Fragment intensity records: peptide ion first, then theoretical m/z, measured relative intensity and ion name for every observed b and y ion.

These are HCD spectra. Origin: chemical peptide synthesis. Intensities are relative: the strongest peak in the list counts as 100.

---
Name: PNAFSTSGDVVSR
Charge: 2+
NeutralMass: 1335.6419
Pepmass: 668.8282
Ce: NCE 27
productMz: [175.1190, 212.1030, 262.1510, 283.1401, 361.2194, 430.2085, 460.2878, 517.2405, 575.3148, 632.3362, 719.3682, 820.4159, 907.4479, 1054.5164, 1125.5535, 1239.5964]
h: [8, 62, 6, 73, 5, 29, 12, 11, 4, 27, 32, 35, 100, 47, 47, 18]
annotation: ["y1+", "b2+", "y2+", "b3+", "y3+", "b4+", "y4+", "b5+", "y5+", "y6+", "y7+", "y8+", "y9+", "y10+", "y11+", "y12+"]

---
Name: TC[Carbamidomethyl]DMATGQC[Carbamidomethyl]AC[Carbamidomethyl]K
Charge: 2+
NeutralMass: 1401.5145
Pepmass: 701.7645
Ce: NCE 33
productMz: [147.1128, 262.0856, 307.1435, 377.1125, 378.1806, 508.1530, 538.2112, 723.2913, 824.3389, 895.3760, 1026.4165, 1141.4435]
h: [24, 45, 23, 100, 6, 6, 38, 52, 72, 65, 30, 60]
annotation: ["y1+", "b2+", "y2+", "b3+", "y3+", "b4+", "y4+", "y6+", "y7+", "y8+", "y9+", "y10+"]

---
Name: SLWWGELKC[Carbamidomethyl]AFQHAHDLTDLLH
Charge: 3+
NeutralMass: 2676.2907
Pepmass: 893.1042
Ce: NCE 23
productMz: [156.0768, 201.1234, 269.1608, 382.2449, 387.2027, 482.2484, 573.2820, 586.2964, 630.3035, 711.4036, 723.8599, 759.3461, 822.3930, 839.3937, 857.9116, 872.4301, 903.4412, 926.4410, 959.9833, 963.4894, 983.9545, 1024.5045, 1034.5265, 1040.4966, 1053.0153, 1146.0549, 1148.5338, 1205.0759, 1231.5929, 1239.0946, 1261.6179, 1378.6613, 1506.7198, 1643.7787]
h: [100, 9, 12, 11, 24, 2, 7, 8, 2, 5, 5, 5, 11, 9, 17, 5, 12, 10, 10, 15, 11, 5, 6, 3, 43, 29, 23, 21, 3, 7, 80, 3, 3, 2]
annotation: ["y1+", "b2+", "y2+", "y3+", "b3+", "y8++", "b4+", "y10++", "b5+", "y6+", "y12++", "b6+", "b13++", "y14++", "b14++", "b7+", "y15++", "b15++", "y16++", "y8+", "b16++", "y17++", "y9+", "b17++", "y18++", "y19++", "b19++", "b20++", "b10+", "y20++", "b21++", "b11+", "b12+", "b13+"]

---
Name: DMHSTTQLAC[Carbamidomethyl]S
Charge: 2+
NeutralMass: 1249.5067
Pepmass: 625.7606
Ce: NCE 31
productMz: [266.0805, 337.1176, 384.1336, 401.1634, 450.2017, 457.7055, 471.1656, 493.2240, 568.2472, 572.2133, 578.2603, 673.2610, 679.3079, 801.3196, 914.4036, 985.4407, 1145.4714]
h: [100, 11, 17, 13, 2, 18, 12, 6, 1, 8, 1, 12, 1, 67, 52, 51, 1]
annotation: ["y2+", "y3+", "b3+", "b7++", "y4+", "b8++", "b4+", "b9++", "y10++", "b5+", "y5+", "b6+", "y6+", "b7+", "b8+", "b9+", "b10+"]

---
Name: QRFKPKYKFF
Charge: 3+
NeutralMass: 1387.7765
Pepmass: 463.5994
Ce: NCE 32
productMz: [166.0863, 280.6688, 285.1670, 313.1547, 329.1952, 393.2427, 415.2340, 441.2496, 474.7743, 538.8218, 552.8157, 560.3303, 604.3130, 612.3560, 657.3831, 732.4079, 785.4781, 829.4607, 948.5414]
h: [100, 3, 16, 15, 13, 19, 17, 8, 16, 53, 2, 69, 19, 45, 2, 13, 16, 9, 12]
annotation: ["y1+", "b4++", "b2+", "y2+", "b5++", "b6++", "y6++", "y3+", "b7++", "b8++", "y8++", "b4+", "y4+", "b9++", "b5+", "y5+", "b6+", "y6+", "b7+"]

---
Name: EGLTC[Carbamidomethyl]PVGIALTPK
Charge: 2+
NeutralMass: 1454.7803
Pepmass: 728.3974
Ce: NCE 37
productMz: [147.1128, 187.0713, 244.1656, 300.1554, 345.2133, 401.2031, 448.2842, 458.2973, 528.2995, 529.3344, 561.2337, 642.4185, 699.4399, 757.3549, 798.5084, 814.3763, 895.5612, 927.4604, 1055.5918, 1156.6394]
h: [15, 58, 100, 23, 40, 12, 10, 9, 5, 31, 3, 5, 31, 1, 10, 1, 67, 1, 13, 7]
annotation: ["y1+", "b2+", "y2+", "b3+", "y3+", "b4+", "y9++", "y4+", "y10++", "y5+", "b5+", "y6+", "y7+", "b7+", "y8+", "b8+", "y9+", "b9+", "y10+", "y11+"]

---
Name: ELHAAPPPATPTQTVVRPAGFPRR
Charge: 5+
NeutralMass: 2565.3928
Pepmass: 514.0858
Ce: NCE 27
productMz: [175.1190, 226.1186, 261.6372, 310.1635, 358.6899, 380.1928, 400.7299, 407.2163, 442.7349, 451.2299, 461.9371, 493.2587, 495.6197, 522.2671, 527.9706, 528.3147, 561.6531, 577.8489, 585.3322, 617.6831, 619.3198, 628.3727, 650.0341, 692.4020, 716.3726, 742.9258, 791.4523, 800.4526, 841.9761, 877.4946, 884.4625]
h: [5, 1, 1, 48, 40, 3, 1, 11, 6, 4, 4, 4, 7, 34, 100, 86, 33, 3, 11, 44, 31, 7, 7, 9, 3, 8, 23, 1, 5, 2, 4]
annotation: ["y1+", "b4++", "b5++", "b6++", "b7++", "b3+", "y7++", "b8++", "b9++", "b4+", "y12+++", "b10++", "y13+++", "b5+", "y14+++", "y9++", "y15+++", "y10++", "y16+++", "y17+++", "b6+", "y11++", "y18+++", "y12++", "b7+", "y13++", "y14++", "y7+", "y15++", "y16++", "b9+"]

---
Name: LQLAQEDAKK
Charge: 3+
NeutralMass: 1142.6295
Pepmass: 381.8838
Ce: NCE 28
productMz: [147.1128, 173.6261, 242.1499, 275.2078, 346.2449, 355.2340, 359.6901, 395.2087, 451.7507, 461.2718, 515.7800, 590.3144, 718.3730, 789.4101]
h: [73, 9, 92, 22, 40, 18, 32, 53, 100, 30, 28, 65, 40, 67]
annotation: ["y1+", "y3++", "b2+", "y2+", "y3+", "b3+", "y6++", "y7++", "y8++", "y4+", "y9++", "y5+", "y6+", "y7+"]

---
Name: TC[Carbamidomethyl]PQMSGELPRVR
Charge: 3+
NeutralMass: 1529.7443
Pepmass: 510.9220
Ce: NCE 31
productMz: [175.1190, 262.0856, 264.1743, 274.1874, 320.7163, 413.7483, 457.2643, 522.7845, 527.3412, 586.8138, 635.3403, 640.4253, 715.3556, 826.4894, 913.5214, 1044.5619, 1172.6205]
h: [2, 12, 1, 1, 2, 1, 4, 10, 1, 8, 100, 1, 1, 1, 1, 1, 1]
annotation: ["y1+", "b2+", "y4++", "y2+", "y5++", "y7++", "y8++", "y9++", "y4+", "y10++", "y11++", "y5+", "y12++", "y7+", "y8+", "y9+", "y10+"]

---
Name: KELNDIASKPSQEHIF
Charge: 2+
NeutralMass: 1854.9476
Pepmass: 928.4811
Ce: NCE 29
productMz: [166.0863, 258.1448, 279.1703, 371.2289, 416.2292, 485.2718, 545.2719, 600.2988, 628.8353, 673.3304, 713.3828, 720.8701, 743.3702, 760.3624, 784.4199, 789.3995, 799.9123, 845.9416, 857.4152, 864.4336, 871.4520, 985.5101, 999.5469, 1072.5422, 1096.5997, 1143.5793, 1256.6633, 1311.6903, 1371.6903, 1440.7329]
h: [1, 3, 2, 9, 17, 3, 4, 21, 1, 2, 19, 1, 3, 2, 16, 76, 17, 100, 46, 9, 9, 8, 24, 14, 1, 20, 7, 2, 2, 1]
annotation: ["y1+", "b2+", "y2+", "b3+", "y3+", "b4+", "y4+", "b5+", "y11++", "y5+", "b6+", "b13++", "y13++", "y6+", "b7+", "b14++", "y14++", "b15++", "y7+", "y15++", "b8+", "y8+", "b9+", "y9+", "b10+", "y10+", "y11+", "b12+", "y12+", "b13+"]